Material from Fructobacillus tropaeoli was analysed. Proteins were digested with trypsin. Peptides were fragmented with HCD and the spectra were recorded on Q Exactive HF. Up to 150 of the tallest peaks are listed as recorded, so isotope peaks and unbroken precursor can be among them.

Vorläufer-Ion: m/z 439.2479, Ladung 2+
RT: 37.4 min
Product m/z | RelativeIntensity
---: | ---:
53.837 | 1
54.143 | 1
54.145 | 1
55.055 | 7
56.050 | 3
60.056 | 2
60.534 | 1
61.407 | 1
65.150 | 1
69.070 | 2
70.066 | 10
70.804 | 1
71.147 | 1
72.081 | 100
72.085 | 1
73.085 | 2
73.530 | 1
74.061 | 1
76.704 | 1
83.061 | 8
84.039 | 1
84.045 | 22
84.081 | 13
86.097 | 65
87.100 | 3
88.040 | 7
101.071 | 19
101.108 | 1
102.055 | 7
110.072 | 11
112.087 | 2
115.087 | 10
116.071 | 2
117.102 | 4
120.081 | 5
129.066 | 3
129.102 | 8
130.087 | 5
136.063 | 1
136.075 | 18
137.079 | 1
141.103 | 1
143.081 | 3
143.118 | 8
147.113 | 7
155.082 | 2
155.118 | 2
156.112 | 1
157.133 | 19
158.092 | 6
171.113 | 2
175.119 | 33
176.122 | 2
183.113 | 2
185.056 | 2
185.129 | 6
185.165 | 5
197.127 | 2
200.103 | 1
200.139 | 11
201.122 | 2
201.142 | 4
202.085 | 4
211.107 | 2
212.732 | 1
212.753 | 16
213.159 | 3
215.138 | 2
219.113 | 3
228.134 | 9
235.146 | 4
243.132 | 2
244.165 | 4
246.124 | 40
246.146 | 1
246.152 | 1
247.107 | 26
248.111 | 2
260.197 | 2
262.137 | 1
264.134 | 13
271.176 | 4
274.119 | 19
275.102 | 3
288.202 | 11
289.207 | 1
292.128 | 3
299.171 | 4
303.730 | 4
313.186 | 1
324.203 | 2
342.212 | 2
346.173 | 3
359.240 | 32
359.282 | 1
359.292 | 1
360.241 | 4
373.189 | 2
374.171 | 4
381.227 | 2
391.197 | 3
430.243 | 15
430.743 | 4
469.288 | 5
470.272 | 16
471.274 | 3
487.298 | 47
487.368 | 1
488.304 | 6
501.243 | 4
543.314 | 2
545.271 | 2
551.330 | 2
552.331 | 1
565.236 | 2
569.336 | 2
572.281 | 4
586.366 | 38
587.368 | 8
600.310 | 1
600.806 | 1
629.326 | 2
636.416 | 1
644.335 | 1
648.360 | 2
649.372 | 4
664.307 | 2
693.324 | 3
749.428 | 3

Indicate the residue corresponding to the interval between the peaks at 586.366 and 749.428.
Observed difference: 163.062. Matching residue: tyrosine (Y). Residue mass: 163.063.

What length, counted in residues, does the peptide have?
7 residues in total.

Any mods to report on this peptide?
No modification to report.

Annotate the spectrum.
175.119 -> y1 +R, 288.202 -> y2 +I, 359.240 -> y3 +A, 487.298 -> y4 +Q, 586.366 -> y5 +V, 749.428 -> y6 +Y, 292.128 -> b2 +QY, 391.197 -> b3 +V, 158.092 -> y1-17, 271.176 -> y2-17, 342.212 -> y3-17, 469.288 -> y4-18, 470.272 -> y4-17, 569.336 -> y5-17, 274.119 -> b2-18, 275.102 -> b2-17, 373.189 -> b3-18, 374.171 -> b3-17, 501.243 -> b4-18, 572.281 -> b5-18, 101.071 -> a1, 264.134 -> a2, 430.243 -> precursor-18(2+), 157.133 -> AI-28 internal, 185.129 -> AI internal, 200.103 -> QA internal, 200.139 -> VQ-28 internal, 228.134 -> VQ internal, 299.171 -> VQA internal, 313.186 -> QAI internal, 72.081 -> V immonium, 84.045 -> Q-17 immonium, 86.097 -> L/I immonium, 112.087 -> R-17 immonium, 136.075 -> Y immonium, 73.085 -> V immonium+i, 87.100 -> L/I immonium+i, 137.079 -> Y immonium+i, 176.122 -> y1+i, 289.207 -> y2+i, 360.241 -> y3+i, 430.743 -> precursor-18(2+)+i, 471.274 -> y4-17+i, 488.304 -> y4+i, 587.368 -> y5+i

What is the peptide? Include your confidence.
- QYVQAIR	firm

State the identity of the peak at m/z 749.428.
m/z 749.428 represents y6, namely the last 6 residues (YVQAIR), charge 1+.

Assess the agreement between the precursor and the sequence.
The calculated m/z is 439.2482, so the error is -0.6 ppm.